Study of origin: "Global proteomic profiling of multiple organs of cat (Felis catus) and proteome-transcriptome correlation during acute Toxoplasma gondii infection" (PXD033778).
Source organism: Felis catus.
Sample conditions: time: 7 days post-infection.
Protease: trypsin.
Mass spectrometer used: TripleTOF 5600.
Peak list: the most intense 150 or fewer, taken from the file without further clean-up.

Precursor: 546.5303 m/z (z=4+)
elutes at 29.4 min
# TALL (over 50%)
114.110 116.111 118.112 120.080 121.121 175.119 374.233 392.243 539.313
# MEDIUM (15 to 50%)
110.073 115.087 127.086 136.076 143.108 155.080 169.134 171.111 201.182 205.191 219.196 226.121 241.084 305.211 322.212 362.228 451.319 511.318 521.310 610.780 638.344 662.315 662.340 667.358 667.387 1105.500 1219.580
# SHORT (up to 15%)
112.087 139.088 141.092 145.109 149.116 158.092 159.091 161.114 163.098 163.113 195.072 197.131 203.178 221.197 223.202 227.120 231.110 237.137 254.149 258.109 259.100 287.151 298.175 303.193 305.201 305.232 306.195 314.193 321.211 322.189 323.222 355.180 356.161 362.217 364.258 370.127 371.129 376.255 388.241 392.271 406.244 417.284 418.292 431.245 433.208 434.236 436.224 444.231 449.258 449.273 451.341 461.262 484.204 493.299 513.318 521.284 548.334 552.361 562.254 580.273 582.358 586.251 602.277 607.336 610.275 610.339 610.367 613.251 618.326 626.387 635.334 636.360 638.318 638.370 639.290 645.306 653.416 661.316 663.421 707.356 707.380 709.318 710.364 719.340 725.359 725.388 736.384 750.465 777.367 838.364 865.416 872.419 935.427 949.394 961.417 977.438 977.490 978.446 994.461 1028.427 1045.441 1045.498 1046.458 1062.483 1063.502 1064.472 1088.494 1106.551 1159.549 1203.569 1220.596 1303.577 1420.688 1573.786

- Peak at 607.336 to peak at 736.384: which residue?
  Gap of 129.048 observed, consistent with residue mass 129.043 for glutamate (E).

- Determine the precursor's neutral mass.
  Mass (neutral) 2182.092 Da, computed as (m/z − 1.00728) × 4.

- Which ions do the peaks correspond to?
  175.119 y1, 607.336 y4, 736.384 y5, 865.416 y6, 433.208 y6^2, 994.461 y7, 1219.580 y9, 1573.786 y13, 392.243 b1, 539.313 b2, 610.339 b3, 158.092 y1-17, 314.193 y2-17, 461.262 y3-17, 719.340 y5-17, 977.438 y7-17, 1105.500 y8-17, 1303.577 y10-17, 521.310 b2-18, 511.318 a2, 582.358 a3, 226.121 internal AGP, 254.149 internal GPV, 298.175 internal PVT, 484.204 internal PQEE, 613.251 internal PQEEE, 112.087 imm R-17, 305.211 tag ion, 114.110 reporter ion, 116.111 reporter ion, 118.112 reporter ion, 121.121 reporter ion

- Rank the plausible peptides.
  (+304.21)-SFAGPVTPQEEEEFRR (firm, 99%)